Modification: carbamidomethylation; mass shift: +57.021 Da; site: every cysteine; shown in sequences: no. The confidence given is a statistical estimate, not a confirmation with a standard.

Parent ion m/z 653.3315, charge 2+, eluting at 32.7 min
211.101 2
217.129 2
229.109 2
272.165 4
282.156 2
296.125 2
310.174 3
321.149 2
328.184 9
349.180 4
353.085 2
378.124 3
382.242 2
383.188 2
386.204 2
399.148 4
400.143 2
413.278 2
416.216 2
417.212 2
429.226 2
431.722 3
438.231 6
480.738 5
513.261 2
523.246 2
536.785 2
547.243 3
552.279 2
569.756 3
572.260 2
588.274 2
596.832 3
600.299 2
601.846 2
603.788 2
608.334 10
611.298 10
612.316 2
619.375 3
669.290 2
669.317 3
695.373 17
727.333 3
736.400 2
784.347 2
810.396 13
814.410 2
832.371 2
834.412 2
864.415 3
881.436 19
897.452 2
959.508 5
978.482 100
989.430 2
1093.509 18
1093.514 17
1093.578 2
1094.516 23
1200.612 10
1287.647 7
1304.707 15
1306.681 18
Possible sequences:
1) VLDPADSGLQYK, near certain
Backbone bonds with an ion: 8 of 11
Residues whose order the peaks leave open: V1-L2, G8-L9, Y11-K12
Interpreted peaks:
ion	m/z
y2	310.174
y3	438.231
y5	608.334
y6	695.373
y7	810.396
y8	881.436
y9	978.482
y10	1093.514
b3	328.184
b6	611.298
y9-H2O^2	480.738
internal-DPAD	399.148
y10+i	1094.516

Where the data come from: Protease used: trypsin.